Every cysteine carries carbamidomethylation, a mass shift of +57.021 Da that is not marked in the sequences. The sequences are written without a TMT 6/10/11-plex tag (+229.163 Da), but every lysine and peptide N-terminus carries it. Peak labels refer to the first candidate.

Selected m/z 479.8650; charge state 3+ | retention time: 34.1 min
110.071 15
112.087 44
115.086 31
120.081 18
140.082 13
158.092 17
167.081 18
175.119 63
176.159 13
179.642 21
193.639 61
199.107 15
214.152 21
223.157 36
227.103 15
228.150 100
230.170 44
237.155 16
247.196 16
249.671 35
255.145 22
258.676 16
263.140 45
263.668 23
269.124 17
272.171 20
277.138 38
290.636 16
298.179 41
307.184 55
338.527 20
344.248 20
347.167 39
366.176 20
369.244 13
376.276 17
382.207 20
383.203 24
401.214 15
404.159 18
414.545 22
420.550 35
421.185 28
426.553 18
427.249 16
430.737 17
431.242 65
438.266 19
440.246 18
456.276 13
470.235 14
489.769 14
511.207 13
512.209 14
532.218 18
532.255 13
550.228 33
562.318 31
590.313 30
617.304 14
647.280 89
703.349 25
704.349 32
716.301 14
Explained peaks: 421.185 = y_3; 550.228 = y_4; 647.280 = y_5; 193.639 = b_1++; 277.138 = b_2++; 404.159 = y_3-NH3; 532.218 = y_4-H2O; 716.301 = y_6-H3PO4; 228.150 = b_2-H3PO4++; 263.668 = b_3-H3PO4++; 347.167 = b_4-H3PO4++; 383.203 = int PER; 112.087 = R-NH3 immonium; 230.170 = tag ion
Candidate sequences:
- RS(ph)AS(ph)PERMD (99%)
Modified residues: phosphorylation on S2 and phosphorylation on S4; Elemental formula: C48[13C]4H91N16[15N]O24P2S; Theoretical neutral mass: 1436.5723 Da; Mass error: +0.6 ppm; Intensity explained: 33%; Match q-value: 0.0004; Residues whose order the peaks leave open: A3-S4, R7-D9

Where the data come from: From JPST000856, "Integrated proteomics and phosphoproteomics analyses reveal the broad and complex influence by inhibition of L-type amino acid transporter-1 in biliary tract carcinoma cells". The sample analysed here came from Homo sapiens. Sample details: strain: KKU-100; material: biliary tract cancer cells; extract: IMAC phosphopeptide enrichment. Proteolysis was carried out with trypsin. These spectra were measured on Q Exactive.